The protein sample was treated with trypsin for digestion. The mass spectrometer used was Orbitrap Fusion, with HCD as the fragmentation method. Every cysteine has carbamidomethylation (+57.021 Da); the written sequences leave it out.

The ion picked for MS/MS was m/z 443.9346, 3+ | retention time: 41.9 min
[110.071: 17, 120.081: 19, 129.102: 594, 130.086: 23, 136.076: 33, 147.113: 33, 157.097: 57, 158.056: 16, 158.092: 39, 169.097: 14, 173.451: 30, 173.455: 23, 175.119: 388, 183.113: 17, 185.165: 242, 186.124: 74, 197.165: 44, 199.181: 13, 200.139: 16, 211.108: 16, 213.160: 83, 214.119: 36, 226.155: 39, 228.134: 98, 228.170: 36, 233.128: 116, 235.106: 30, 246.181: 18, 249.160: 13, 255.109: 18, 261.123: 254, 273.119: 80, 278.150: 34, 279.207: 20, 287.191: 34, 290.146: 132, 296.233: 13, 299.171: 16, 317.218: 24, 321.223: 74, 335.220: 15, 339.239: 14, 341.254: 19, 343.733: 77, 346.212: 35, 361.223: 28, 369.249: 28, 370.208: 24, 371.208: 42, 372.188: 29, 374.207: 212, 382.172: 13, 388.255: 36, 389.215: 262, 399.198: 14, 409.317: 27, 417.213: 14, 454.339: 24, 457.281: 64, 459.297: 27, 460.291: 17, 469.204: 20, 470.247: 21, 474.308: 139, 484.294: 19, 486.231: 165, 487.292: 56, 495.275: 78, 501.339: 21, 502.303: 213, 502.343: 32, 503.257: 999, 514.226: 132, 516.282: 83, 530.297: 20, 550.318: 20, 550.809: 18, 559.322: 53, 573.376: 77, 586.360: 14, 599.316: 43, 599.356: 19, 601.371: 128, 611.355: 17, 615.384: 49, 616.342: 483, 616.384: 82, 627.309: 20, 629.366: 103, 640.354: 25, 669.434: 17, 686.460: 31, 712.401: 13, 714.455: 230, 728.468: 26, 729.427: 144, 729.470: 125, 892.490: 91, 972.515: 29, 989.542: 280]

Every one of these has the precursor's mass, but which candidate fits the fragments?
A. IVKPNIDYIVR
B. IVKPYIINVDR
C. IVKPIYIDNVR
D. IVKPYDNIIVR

Answer: B
Matched b and y ions: 7 for A, 14 for B, 10 for C and 9 for D.

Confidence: 99%
Peaks accounted for:
136.076  Imm-Y
158.092  y1-NH3
175.119  y1
185.165  a2
186.124  internal NV-CO
200.139  internal IN-CO
213.160  b2
214.119  internal NV
226.155  internal KP
228.134  internal IN
228.170  internal VK
233.128  internal PY-CO
261.123  internal PY
273.119  y2-NH3
290.146  y2
341.254  b3
372.188  y3-NH3
374.207  internal PYI
389.215  y3
486.231  y4-NH3
487.292  internal PYII
495.275  y8 2+
502.303  internal KPYI
503.257  y4
550.318  y9-H2O 2+
550.809  y9-NH3 2+
559.322  y9 2+
573.376  a5
599.316  y5-NH3
601.371  b5
616.342  y5
686.460  a6
712.401  y6-NH3
714.455  b6
729.427  y6
892.490  y7
972.515  y8-NH3
989.542  y8
Looks chimeric with: GVLNIAAVK (2+), giving y1 147.113, b2 157.097, y2 246.181, y3 317.218, y4 388.255, y5 501.339, y6 615.384, y7 728.468